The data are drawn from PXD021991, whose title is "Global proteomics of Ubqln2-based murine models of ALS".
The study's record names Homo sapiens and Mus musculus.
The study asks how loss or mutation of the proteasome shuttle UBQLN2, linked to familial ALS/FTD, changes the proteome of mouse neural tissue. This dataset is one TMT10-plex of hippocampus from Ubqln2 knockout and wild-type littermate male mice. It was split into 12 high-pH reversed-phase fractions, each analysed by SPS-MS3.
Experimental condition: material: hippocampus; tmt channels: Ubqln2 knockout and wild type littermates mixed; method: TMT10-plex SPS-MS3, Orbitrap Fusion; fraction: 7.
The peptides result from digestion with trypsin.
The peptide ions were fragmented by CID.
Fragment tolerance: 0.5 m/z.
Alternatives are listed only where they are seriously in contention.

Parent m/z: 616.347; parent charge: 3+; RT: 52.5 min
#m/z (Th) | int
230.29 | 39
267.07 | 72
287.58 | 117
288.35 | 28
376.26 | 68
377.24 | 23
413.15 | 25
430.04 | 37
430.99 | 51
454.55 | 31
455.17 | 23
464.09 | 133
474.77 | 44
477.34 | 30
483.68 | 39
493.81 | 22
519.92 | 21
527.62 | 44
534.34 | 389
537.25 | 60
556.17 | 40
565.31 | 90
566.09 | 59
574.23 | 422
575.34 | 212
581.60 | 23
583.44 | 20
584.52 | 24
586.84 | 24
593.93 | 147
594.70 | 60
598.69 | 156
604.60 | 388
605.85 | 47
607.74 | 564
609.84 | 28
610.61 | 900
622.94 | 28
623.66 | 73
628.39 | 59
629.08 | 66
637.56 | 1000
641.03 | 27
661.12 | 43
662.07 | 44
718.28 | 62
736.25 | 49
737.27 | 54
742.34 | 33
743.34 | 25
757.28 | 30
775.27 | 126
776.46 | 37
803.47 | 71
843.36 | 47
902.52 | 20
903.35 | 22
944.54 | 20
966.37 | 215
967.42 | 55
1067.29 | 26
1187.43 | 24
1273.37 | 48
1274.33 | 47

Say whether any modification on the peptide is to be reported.
Yes, the peptide carries a TMT 6/10/11-plex tag on the N-terminus and a TMT 6/10/11-plex tag on K15.

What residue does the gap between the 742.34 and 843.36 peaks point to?
Peak-to-peak difference 101.02; matches threonine (T), residue mass 101.05.

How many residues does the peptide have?
The peptide is 15 residues long.

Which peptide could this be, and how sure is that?
(tmt)-GGSPLTTTQGGSPTK(tmt)
How sure: very strong

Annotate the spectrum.
287.58 y3++, 376.26 y1, 377.24 y1 13C, 430.99 b3, 464.09 b8-H2O++ or b8-NH3++, 477.34 y2, 565.31 b10++, 574.23 y3, 575.34 y3 13C, 593.93 b11++, 610.61 precursor-H2O+++, 637.56 b12++, 718.28 y5, 736.25 b14++, 742.34 b6, 757.28 y6-H2O, 775.27 y6, 776.46 y6 13C, 843.36 b7, 903.35 y7, 944.54 b8

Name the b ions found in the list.
b3, b6, b7, b8, b10, b11, b12 and b14.

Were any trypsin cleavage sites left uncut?
Missed cleavages: none.

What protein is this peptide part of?
Catenin delta-2 (Ctnnd2, O35927, Mus musculus), residues 262 to 276.

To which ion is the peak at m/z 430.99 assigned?
The signal at m/z 430.99 is annotated b3: the first 3 residues (GGS), charge 1+.